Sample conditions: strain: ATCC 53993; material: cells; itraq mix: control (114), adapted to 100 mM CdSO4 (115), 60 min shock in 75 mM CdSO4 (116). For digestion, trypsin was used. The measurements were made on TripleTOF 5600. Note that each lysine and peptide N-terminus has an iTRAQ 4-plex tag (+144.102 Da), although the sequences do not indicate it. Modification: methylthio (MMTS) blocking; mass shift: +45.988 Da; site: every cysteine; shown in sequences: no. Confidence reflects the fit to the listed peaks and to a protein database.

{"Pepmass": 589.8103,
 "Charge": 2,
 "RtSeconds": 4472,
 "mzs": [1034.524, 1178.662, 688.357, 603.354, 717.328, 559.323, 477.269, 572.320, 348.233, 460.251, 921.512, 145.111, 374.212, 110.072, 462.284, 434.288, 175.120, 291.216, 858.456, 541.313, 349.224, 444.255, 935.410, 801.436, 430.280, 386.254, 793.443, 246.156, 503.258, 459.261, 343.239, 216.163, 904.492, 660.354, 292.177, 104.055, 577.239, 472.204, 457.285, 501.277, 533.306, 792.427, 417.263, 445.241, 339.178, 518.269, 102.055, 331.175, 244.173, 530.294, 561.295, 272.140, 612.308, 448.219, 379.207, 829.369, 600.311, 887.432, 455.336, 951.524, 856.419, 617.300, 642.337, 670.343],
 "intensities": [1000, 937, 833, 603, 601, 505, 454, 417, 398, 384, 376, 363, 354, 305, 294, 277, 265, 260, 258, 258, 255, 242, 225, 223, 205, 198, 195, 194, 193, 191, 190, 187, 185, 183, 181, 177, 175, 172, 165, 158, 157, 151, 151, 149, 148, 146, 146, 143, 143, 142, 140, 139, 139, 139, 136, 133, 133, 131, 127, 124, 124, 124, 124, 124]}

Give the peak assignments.
175.120 = y1; 246.156 = y2; 374.212 = y3; 717.328 = y6; 887.432 = y8; 292.177 = b1; 462.284 = b3; 434.288 = a3; 104.055 = imm. M; 145.111 = intact tag

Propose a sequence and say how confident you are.
FGIPMDQAR - 99%